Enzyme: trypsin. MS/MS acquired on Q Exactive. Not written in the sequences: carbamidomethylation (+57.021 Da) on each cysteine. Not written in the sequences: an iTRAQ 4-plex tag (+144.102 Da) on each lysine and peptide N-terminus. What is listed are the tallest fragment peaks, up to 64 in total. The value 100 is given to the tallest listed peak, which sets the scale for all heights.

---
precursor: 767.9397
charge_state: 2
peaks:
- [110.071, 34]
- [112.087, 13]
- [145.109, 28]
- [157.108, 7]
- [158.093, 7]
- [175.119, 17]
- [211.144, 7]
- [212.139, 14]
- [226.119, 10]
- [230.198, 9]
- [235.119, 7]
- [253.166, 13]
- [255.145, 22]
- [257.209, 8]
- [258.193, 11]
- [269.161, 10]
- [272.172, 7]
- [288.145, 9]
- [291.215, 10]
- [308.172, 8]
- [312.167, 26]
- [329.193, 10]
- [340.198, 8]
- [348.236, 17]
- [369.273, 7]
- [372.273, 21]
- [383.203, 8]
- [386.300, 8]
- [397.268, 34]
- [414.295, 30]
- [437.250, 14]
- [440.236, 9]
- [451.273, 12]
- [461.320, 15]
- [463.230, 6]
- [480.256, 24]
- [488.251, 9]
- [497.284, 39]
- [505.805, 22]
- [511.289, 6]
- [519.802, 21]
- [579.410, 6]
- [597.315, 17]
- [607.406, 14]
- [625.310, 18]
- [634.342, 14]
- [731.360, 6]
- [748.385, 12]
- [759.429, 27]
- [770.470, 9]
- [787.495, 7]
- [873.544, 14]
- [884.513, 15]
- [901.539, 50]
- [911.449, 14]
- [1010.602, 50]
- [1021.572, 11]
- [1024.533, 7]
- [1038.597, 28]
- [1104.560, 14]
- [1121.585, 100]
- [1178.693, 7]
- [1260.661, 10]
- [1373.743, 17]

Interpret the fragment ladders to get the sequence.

The precursor ion (m/z 767.9397, charge 2+) has a neutral mass of 1533.865 Da.

y ladder, read from the C-terminal end, beginning with water plus a proton (19.018):
y1 175.119: +156.101 = R
y2 272.172: +97.053 = P
y3 329.193: +57.021 = G
y5 497.284: +168.091 = a mass that would fit A + P
y6 634.342: +137.058 = H
y7 748.385: +114.043 = N
y8 911.449: +163.064 = Y
y9 1024.533: +113.084 = L/I
y10 1121.585: +97.052 = P
Step from the final y ion to the whole peptide (MH+): 413.29 = a mass that would fit L/I + R, after taking off the terminal +144.10

Take a proton (1.007) as the start and read the b series from the N-terminus:
b1 258.193: +257.186 = L/I with the terminal +144.10
b2 414.295: +156.102 = R
b ion 787.495: +373.200 = an unresolved gap
b ion 901.539: +114.044 = N
b ion 1038.597: +137.058 = H

What the steps support is LRPLYNH[gap 168.091]GPR; they leave the rest open. L is written for L/I.

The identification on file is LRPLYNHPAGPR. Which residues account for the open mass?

168.091 = PA (calculated 168.090)
The peptide's calculated mass is 1533.865 Da.

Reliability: confident
Peak identities:
175.12 y1 +R
272.17 y2 +P
329.19 y3 +G
497.28 y5 +PA
634.34 y6 +H
748.39 y7 +N
911.45 y8 +Y
1024.53 y9 +L
1121.59 y10 +P
258.19 b1 +L
414.30 b2 +R
787.50 b5 +PLY
901.54 b6 +N
451.27 b6^2
1038.60 b7 +H
519.80 b7^2
157.11 y1-H2O
158.09 y1-NH3
255.15 y2-NH3
312.17 y3-NH3
383.20 y4-NH3
480.26 y5-NH3
731.36 y7-NH3
1104.56 y10-NH3
1260.66 y11-NH3
397.27 b2-NH3
607.41 b4-NH3
770.47 b5-NH3
884.51 b6-NH3
1021.57 b7-NH3
511.29 b7-NH3^2
230.20 a1
386.30 a2
873.54 a6
1010.60 a7
759.43 precursor-NH3^2
211.14 internal PL
226.12 internal PAG
235.12 internal HP
488.25 internal PLYN
625.31 internal PLYNH
110.07 H immonium
112.09 R-NH3 immonium
145.11 intact tag